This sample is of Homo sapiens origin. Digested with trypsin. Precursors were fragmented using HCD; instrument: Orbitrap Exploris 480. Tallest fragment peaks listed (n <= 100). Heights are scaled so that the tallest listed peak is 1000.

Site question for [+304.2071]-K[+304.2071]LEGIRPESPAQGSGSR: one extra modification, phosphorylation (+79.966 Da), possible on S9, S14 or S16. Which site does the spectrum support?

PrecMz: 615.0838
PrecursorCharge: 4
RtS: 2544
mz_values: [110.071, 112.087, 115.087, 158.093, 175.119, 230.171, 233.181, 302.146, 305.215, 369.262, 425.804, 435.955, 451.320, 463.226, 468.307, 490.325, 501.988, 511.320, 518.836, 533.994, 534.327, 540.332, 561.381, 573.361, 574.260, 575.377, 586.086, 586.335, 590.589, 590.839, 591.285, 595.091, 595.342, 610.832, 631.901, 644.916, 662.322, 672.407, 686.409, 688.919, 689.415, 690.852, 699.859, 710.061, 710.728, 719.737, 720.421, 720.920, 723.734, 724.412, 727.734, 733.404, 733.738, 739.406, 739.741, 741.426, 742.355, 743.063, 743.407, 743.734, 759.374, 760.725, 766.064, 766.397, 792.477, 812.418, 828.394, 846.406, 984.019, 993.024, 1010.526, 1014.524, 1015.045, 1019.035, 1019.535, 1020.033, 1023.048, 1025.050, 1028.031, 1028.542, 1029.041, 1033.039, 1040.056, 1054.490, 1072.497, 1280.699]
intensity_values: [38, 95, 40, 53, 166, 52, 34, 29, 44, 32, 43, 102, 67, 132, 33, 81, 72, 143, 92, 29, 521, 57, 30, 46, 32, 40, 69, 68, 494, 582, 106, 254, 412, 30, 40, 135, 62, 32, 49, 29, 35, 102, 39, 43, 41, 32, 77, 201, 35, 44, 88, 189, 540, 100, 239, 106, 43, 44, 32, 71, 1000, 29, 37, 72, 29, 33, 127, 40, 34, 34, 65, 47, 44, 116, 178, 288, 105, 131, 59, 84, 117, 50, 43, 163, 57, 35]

Modified at S9: [+304.2071]-K[+304.2071]LEGIRPES[+79.9663]PAQGSGSR. It is S9, and not S14, that fits y5 at 463.226, y6 at 591.285 and y8 at 759.374. Localization to S9 is in line with y5 at 463.226, y6 at 591.285 and y8 at 759.374; localization to S16 is not.

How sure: near certain
Fragment assignments: {"R-NH3 immonium": 112.09, "y1-NH3": 158.09, "y1": 175.12, "y3-NH3": 302.15, "intact tag": 305.22, "b1++": 369.26, "b2++": 425.80, "b6+++": 435.96, "y5": 463.23, "b7+++": 468.31, "b3++": 490.33, "b8+++": 511.32, "b4++": 518.84, "y6-NH3": 574.26, "b5++": 575.38, "precursor-H3PO4++++": 590.59, "precursor-H3PO4++++ 13C": 590.84, "y6": 591.29, "precursor-NH3++++": 610.83, "b6-NH3++": 644.92, "y7": 662.32, "y14-H3PO4++": 690.85, "y8-NH3": 742.36, "y8": 759.37, "y9-H3PO4": 828.39, "y11-H3PO4": 1054.49}